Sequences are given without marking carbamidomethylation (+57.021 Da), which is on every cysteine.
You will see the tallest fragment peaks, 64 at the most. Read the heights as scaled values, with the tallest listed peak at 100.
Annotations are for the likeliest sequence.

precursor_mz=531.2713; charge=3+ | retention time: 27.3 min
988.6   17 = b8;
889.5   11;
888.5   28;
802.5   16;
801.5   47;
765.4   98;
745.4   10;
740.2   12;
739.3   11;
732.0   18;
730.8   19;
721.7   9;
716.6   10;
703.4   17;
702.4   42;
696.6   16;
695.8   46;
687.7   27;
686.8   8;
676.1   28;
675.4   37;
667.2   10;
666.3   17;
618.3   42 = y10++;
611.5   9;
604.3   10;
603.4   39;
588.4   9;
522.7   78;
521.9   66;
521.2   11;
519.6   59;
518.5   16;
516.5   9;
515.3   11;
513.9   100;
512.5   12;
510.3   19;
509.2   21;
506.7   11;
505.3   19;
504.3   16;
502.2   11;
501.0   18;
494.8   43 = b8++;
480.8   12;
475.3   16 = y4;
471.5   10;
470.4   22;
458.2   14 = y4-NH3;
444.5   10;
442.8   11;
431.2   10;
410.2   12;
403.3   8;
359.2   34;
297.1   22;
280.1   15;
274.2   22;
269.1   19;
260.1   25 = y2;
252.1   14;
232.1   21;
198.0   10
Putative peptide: EEVSWSK[Carbamyl]VESQLK (25%) or something unlisted (75%)

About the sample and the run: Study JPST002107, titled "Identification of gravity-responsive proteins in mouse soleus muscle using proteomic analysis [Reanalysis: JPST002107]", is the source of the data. Sample origin: Mus musculus. Proteins were cut into peptides with trypsin. Instrument: LTQ Orbitrap Elite, CID. Fragment m/z values are accurate only to about 0.5.